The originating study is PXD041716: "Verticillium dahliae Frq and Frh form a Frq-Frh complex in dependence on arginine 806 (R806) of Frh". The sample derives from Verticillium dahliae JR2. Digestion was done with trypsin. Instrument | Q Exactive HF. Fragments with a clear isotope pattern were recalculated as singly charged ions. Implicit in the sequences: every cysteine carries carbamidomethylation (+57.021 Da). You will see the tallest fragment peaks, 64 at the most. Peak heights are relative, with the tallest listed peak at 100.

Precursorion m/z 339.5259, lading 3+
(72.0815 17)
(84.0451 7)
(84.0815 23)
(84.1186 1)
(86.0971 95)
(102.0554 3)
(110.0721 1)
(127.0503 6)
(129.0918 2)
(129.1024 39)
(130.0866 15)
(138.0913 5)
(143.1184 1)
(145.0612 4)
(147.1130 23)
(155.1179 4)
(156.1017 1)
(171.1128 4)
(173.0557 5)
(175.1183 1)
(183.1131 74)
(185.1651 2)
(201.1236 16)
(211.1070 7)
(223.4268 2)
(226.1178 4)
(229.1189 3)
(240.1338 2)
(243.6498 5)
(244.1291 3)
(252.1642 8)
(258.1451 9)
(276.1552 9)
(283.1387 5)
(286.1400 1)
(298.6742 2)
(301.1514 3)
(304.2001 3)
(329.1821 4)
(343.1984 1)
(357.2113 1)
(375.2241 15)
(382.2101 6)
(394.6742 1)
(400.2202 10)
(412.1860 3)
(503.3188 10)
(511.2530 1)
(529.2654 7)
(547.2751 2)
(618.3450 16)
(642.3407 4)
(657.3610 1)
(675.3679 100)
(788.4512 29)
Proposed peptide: EVLGDKVEK
Match confidence: very strong
Modifications: none | Elemental formula: C44H77N11O16 | Theoretical neutral mass: 1015.5550 Da | Precursor error: +0.9 ppm | Bond coverage: 7 of 8 | Precursor neutral mass: 1015.556 Da | Order not shown by the fragments: E1-V2
Peak assignments:
(72.0815 17) "immonium V"
(84.0451 7) "immonium E-H2O"
(84.0815 23) "immonium K-NH3"
(84.1186 1) "n/a"
(86.0971 95) "immonium L/I"
(102.0554 3) "a1"
(110.0721 1) "n/a"
(127.0503 6) "n/a"
(129.0918 2) "n/a"
(129.1024 39) "y1-H2O"
(130.0866 15) "y1-NH3"
(138.0913 5) "n/a"
(143.1184 1) "internal LG-CO"
(145.0612 4) "internal GD-CO"
(147.1130 23) "y1"
(155.1179 4) "n/a"
(156.1017 1) "n/a"
(171.1128 4) "internal LG"
(173.0557 5) "internal GD"
(175.1183 1) "n/a"
(183.1131 74) "n/a"
(185.1651 2) "n/a"
(201.1236 16) "a2"
(211.1070 7) "b2-H2O"
(223.4268 2) "n/a"
(226.1178 4) "n/a"
(229.1189 3) "b2"
(240.1338 2) "n/a"
(243.6498 5) "y4-NH3 2+"
(244.1291 3) "internal DK"
(252.1642 8) "y4 2+"
(258.1451 9) "y2-H2O"
(276.1552 9) "y2"
(283.1387 5) "n/a"
(286.1400 1) "internal LGD"
(298.6742 2) "n/a"
(301.1514 3) "internal GDK"
(304.2001 3) "n/a"
(329.1821 4) "y6-H2O 2+"
(343.1984 1) "internal DKV"
(357.2113 1) "y3-H2O"
(375.2241 15) "y3"
(382.2101 6) "n/a"
(394.6742 1) "n/a"
(400.2202 10) "internal GDKV"
(412.1860 3) "n/a"
(503.3188 10) "y4"
(511.2530 1) "n/a"
(529.2654 7) "n/a"
(547.2751 2) "n/a"
(618.3450 16) "y5"
(642.3407 4) "b6"
(657.3610 1) "y6-H2O"
(675.3679 100) "y6"
(788.4512 29) "y7"